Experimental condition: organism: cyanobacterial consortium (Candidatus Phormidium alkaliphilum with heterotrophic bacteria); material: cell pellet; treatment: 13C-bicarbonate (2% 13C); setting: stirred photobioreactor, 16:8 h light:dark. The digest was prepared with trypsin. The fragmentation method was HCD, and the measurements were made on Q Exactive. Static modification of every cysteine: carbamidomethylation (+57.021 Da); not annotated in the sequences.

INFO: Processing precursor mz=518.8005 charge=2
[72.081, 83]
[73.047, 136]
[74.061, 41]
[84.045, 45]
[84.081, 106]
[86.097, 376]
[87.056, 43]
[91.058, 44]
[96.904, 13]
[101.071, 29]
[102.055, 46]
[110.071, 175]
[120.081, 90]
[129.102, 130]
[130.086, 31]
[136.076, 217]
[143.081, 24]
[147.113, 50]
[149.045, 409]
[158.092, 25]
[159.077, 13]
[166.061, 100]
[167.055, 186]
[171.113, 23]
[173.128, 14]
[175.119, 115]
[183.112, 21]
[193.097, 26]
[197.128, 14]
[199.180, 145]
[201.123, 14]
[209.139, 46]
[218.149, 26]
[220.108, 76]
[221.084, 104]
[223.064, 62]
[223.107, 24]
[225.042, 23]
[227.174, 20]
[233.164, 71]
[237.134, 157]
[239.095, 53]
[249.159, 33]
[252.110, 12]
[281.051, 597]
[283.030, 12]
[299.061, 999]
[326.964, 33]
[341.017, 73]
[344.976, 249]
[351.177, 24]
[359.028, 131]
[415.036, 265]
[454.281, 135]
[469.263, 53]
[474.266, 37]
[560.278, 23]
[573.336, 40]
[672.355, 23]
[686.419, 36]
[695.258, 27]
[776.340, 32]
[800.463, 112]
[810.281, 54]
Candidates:
1) VHNLVIGER (confidence 0.99)
Mods: none; Chemical formula: C45H77N15O13; Precursor error: +3.8 ppm; Bond coverage: 6 of 8; Neutral mass: 1035.586 Da; Order taken from the database: I6-E8
Labelled peaks:
[72.081, 83] [imm. V]
[73.047, 136] [n/a]
[74.061, 41] [n/a]
[84.045, 45] [imm. E-H2O]
[84.081, 106] [n/a]
[86.097, 376] [imm. L/I]
[87.056, 43] [imm. N]
[91.058, 44] [n/a]
[96.904, 13] [n/a]
[101.071, 29] [n/a]
[102.055, 46] [imm. E]
[110.071, 175] [imm. H]
[120.081, 90] [n/a]
[129.102, 130] [n/a]
[130.086, 31] [n/a]
[136.076, 217] [n/a]
[143.081, 24] [n/a]
[147.113, 50] [n/a]
[149.045, 409] [n/a]
[158.092, 25] [y1-NH3]
[159.077, 13] [n/a]
[166.061, 100] [n/a]
[167.055, 186] [n/a]
[171.113, 23] [n/a]
[173.128, 14] [n/a]
[175.119, 115] [y1]
[183.112, 21] [n/a]
[193.097, 26] [n/a]
[197.128, 14] [n/a]
[199.180, 145] [n/a]
[201.123, 14] [n/a]
[209.139, 46] [a2]
[218.149, 26] [n/a]
[220.108, 76] [n/a]
[221.084, 104] [n/a]
[223.064, 62] [n/a]
[223.107, 24] [n/a]
[225.042, 23] [n/a]
[227.174, 20] [n/a]
[233.164, 71] [n/a]
[237.134, 157] [b2]
[239.095, 53] [n/a]
[249.159, 33] [n/a]
[252.110, 12] [n/a]
[281.051, 597] [n/a]
[283.030, 12] [n/a]
[299.061, 999] [n/a]
[326.964, 33] [n/a]
[341.017, 73] [n/a]
[344.976, 249] [n/a]
[351.177, 24] [b3]
[359.028, 131] [n/a]
[415.036, 265] [n/a]
[454.281, 135] [n/a]
[469.263, 53] [y8^2]
[474.266, 37] [y4]
[560.278, 23] [n/a]
[573.336, 40] [y5]
[672.355, 23] [n/a]
[686.419, 36] [y6]
[695.258, 27] [n/a]
[776.340, 32] [n/a]
[800.463, 112] [y7]
[810.281, 54] [n/a]